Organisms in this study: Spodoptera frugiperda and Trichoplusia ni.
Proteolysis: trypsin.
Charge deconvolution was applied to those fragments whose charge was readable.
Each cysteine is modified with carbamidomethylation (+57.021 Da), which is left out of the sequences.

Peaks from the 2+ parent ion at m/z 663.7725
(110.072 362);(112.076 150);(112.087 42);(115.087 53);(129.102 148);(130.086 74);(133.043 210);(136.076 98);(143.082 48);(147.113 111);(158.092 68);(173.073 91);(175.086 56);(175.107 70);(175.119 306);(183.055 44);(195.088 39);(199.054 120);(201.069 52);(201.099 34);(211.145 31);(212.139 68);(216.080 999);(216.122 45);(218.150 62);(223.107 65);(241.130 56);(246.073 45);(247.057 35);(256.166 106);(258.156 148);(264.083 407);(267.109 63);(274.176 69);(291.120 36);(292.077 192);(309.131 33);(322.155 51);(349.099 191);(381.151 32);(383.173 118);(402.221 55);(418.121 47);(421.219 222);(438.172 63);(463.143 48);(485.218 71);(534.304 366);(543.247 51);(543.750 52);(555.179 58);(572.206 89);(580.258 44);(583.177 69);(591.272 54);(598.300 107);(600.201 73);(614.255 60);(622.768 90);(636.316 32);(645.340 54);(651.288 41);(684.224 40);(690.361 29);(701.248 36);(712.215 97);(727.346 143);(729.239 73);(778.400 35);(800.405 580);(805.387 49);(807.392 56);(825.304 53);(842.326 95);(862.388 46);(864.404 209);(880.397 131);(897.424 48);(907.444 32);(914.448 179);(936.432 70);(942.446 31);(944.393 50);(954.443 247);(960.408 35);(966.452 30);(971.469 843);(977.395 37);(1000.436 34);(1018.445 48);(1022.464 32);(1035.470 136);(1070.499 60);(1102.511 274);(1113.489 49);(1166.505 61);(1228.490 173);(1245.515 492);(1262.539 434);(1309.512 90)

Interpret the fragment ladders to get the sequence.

A neutral mass of 1325.530 Da follows from the precursor at m/z 663.7725 with charge 2+.

Reading from the C-terminal end, the y series starts at water plus a proton (19.018):
y1 175.119: +156.101 = R
y2 322.155: +147.036 = M(+15.99)
y3 485.218: +163.063 = Y
y4 598.300: +113.082 = L/I
y5 727.346: +129.046 = E
y6 864.404: +137.058 = H
y8 1035.470: +171.066 = possibly G + N
y9 1166.505: +131.035 = M
From: last y ion; to: whole peptide (MH+); difference: 160.03 = C(+57.02)

b series, reading in from the N-terminus, initial value a proton (1.007):
b2 292.077: +291.070 = possibly C(+57.02) + M
b3 349.099: +57.022 = G
b4 463.143: +114.044 = N
b5 600.201: +137.058 = H
b6 729.239: +129.038 = E
b7 842.326: +113.087 = L/I
Difference between MH+ less water and the last b ion: 466.20 = unidentified residues

The matching sequence is CMGNHELYM[Oxidation]R, which has a calculated mass of 1325.531 Da. The mass differences alone cannot distinguish L from I.

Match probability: 99%
Fragment assignments: 110.072 (imm H), 112.087 (imm R-NH3), 133.043 (a1), 136.076 (imm Y), 158.092 (y1-NH3), 175.119 (y1), 258.156 (y2-CH4SO), 264.083 (a2), 292.077 (b2), 309.131 (int. GNH), 322.155 (y2), 349.099 (b3), 381.151 (int. NHE), 421.219 (y3-CH4SO), 438.172 (int. GNHE), 463.143 (b4), 485.218 (y3), 534.304 (y4-CH4SO), 572.206 (a5), 583.177 (b5-NH3), 598.300 (y4), 600.201 (b5), 701.248 (a6), 712.215 (b6-NH3), 727.346 (y5), 729.239 (b6), 800.405 (y6-CH4SO), 825.304 (b7-NH3), 842.326 (b7), 864.404 (y6), 914.448 (y7-CH4SO), 971.469 (y8-CH4SO), 1018.445 (y8-NH3), 1035.470 (y8), 1102.511 (y9-CH4SO), 1166.505 (y9)